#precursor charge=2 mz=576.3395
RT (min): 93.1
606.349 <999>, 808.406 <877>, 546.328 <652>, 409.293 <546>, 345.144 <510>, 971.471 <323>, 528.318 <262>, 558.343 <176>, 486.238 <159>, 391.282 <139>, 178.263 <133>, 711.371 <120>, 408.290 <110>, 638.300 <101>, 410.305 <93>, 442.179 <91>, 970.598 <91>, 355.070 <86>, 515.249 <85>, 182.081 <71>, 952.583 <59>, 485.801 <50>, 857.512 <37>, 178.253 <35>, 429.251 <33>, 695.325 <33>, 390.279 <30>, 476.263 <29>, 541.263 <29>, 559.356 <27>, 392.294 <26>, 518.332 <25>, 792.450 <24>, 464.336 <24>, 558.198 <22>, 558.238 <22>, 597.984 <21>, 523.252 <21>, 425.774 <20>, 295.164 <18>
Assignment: IFVSVPTLLY (90%)
Modifications: none
Error: +0.6 ppm
Intensity explained: 37%
Backbone bonds with an ion: 4 of 9
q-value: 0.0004
Protein match: Gap junction alpha-1 protein (GJA1, P17302)
Position in protein: 83-92
Stretches of unproven order: I1-V3, S4-V5, P6-L8
Ions assigned: 182.081 [y1], 295.164 [y2], 429.251 [b4-H2O], 518.332 [a5], 528.318 [b5-H2O], 546.328 [b5], 606.349 [y5], 792.450 [y7], 857.512 [b8], 952.583 [b9-H2O], 970.598 [b9]
Apparently also in the isolation window: FM(+15.99)FPVGLYY [z=2] - 345.144 [y2], 442.179 [b3], 515.249 [y4], 638.300 [b5], 695.325 [b6], 711.371 [y6], 808.406 [b7], 971.471 [b8]

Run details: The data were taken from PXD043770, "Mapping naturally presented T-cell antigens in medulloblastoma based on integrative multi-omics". In terms of species, the sample is from Homo sapiens. Conditions of this sample: material: brain tumor tissue; clinical group: medulloblastoma; extract: HLA class I immunoprecipitation (W6/32). Enzyme: none (no digestion step). The fragmentation method was CID, and the measurements were made on Orbitrap Fusion Lumos.